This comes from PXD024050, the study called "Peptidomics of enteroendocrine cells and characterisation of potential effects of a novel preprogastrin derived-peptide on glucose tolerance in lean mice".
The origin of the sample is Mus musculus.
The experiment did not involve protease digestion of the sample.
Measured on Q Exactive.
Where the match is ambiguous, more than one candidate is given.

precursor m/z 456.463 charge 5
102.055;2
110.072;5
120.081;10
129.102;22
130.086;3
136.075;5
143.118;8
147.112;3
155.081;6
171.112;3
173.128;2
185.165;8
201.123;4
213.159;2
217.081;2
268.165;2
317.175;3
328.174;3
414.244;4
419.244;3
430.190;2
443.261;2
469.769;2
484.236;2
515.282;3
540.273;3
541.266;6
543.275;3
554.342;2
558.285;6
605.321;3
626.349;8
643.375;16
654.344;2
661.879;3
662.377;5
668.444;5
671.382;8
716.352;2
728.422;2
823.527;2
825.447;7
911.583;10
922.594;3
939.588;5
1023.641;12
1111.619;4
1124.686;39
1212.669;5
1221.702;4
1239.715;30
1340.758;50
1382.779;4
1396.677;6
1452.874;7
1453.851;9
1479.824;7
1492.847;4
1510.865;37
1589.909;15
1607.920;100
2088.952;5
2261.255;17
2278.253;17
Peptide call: KGEKDIPGLTDTTVPRRLGPK (prob. 99%)
Modifications: none; Chemical formula: C99H172N30O31; Calculated monoisotopic mass: 2277.2805 Da; Matched intensity: 69%; Bonds covered: 12 of 20; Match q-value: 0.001; Protein: Small ribosomal subunit protein eS6 (Rps6, P62754); Position in protein: 116-136; Taxon: Mus musculus; Precursor neutral mass: 2277.279 Da; Order not shown by the fragments: K1-K4, P15-P20
Peak identities:
102.06,imm E
129.10,y1-H2O
130.09,y1-NH3
143.12,internal GL-CO
147.11,y1
155.08,internal PG
171.11,internal GL
173.13,internal TV-CO
201.12,internal TV
217.08,internal TD
268.17,internal IPG
430.19,internal GEKD
443.26,b4
469.77,b9^2
484.24,internal PGLTD
540.27,b5-H2O
541.27,b5-NH3
558.29,b5
654.34,b6-NH3
661.88,y12-H2O^2
662.38,y12-NH3^2
823.53,y7
825.45,b8
922.59,y8
1023.64,y9
1124.69,y10
1221.70,y11-H2O
1239.72,y11
1340.76,y12
1453.85,y13
1492.85,y14-H2O
1510.87,y14
1589.91,y15-H2O
1607.92,y15